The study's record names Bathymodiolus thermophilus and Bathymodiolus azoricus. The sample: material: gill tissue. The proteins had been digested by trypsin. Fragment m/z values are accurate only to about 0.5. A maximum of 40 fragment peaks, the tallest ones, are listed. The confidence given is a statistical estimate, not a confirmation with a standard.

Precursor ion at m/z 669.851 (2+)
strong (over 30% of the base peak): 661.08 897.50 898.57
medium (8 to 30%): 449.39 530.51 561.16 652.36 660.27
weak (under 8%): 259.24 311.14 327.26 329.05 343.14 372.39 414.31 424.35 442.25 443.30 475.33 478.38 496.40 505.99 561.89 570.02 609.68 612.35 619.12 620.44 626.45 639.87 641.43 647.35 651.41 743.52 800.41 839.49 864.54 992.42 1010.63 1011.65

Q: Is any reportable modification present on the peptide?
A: No, nothing to report.

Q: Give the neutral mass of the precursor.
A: 1337.687 Da, the result of (m/z minus 1.00728) times 2.

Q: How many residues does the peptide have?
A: 13 amino acid residues.

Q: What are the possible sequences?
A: VTQLPGMHGATAR
How sure: secure, 99%
Other candidates: none found

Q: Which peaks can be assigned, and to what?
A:
| m/z | ion |
|---|---|
| 311.14 | b3-H2O |
| 414.31 | a4 |
| 424.35 | b4-H2O |
| 442.25 | b4 |
| 443.30 | b4+i |
| 449.39 | y9^2 |
| 475.33 | y5 |
| 505.99 | y10^2 |
| 570.02 | y11^2 |
| 612.35 | y6 |
| 620.44 | y12^2 |
| 661.08 | p-H2O^2 |
| 800.41 | y8 |
| 864.54 | b8 |
| 897.50 | y9 |
| 898.57 | y9+i |
| 1010.63 | y10 |
| 1011.65 | y10+i |

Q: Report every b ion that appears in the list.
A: b4 and b8.